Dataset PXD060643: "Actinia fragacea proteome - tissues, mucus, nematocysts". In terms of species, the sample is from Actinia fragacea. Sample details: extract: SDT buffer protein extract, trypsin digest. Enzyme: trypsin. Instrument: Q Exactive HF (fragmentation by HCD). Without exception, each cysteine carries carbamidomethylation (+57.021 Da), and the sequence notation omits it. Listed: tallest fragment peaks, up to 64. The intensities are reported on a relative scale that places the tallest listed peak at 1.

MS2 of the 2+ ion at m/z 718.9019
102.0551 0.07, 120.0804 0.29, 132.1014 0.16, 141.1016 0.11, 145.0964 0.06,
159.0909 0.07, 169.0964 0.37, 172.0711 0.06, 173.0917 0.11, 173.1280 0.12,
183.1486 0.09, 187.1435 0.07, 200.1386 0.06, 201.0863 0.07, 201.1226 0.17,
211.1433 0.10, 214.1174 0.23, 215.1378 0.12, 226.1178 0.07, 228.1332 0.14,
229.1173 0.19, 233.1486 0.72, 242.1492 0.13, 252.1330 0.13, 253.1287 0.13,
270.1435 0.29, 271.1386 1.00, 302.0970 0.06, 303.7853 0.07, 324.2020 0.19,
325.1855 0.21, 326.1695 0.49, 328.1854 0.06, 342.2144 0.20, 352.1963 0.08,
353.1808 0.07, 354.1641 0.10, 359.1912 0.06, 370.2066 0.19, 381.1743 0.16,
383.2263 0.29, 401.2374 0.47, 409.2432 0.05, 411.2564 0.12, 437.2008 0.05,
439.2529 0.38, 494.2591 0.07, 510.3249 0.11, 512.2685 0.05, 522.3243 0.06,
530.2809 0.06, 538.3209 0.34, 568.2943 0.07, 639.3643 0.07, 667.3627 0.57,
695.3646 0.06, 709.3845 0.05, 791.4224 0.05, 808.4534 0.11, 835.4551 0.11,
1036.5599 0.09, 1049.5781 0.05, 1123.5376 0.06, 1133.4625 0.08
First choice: VNGVPLDLVEPATL, 0.99
Modifications: none
Monoisotopic mass: 1435.7922 Da
Matched intensity: 62%
Measured neutral mass: 1435.789 Da
Termini: one end was not made by the enzyme
Order not fixed by the main ion series: V1-N2, P5-D7, P11-A12
Labelled peaks:
- b3, 271.1386
- y2, 233.1486
- internal PLDLVE, 667.3627
- internal PLD, 326.1695
- y4, 401.2374
- internal PLDL, 439.2529
- internal PLDLV, 538.3209
- internal PAT, 270.1435
- y4-H2O, 383.2263
- b2, 214.1174
- a4, 342.2144
- b4, 370.2066
- y1, 132.1014
- b3-H2O, 253.1287
- internal PAT-H2O, 252.1330
- y2-H2O, 215.1378
- b8, 808.4534
- b10, 1036.5599
- b4-H2O, 352.1963
- immonium E, 102.0551
- b4-NH3, 353.1808
- y5, 530.2809
- b7, 695.3646
- internal DLV, 328.1854
- b8-NH3, 791.4224
- y5-H2O, 512.2685
- y10-H2O, 1049.5781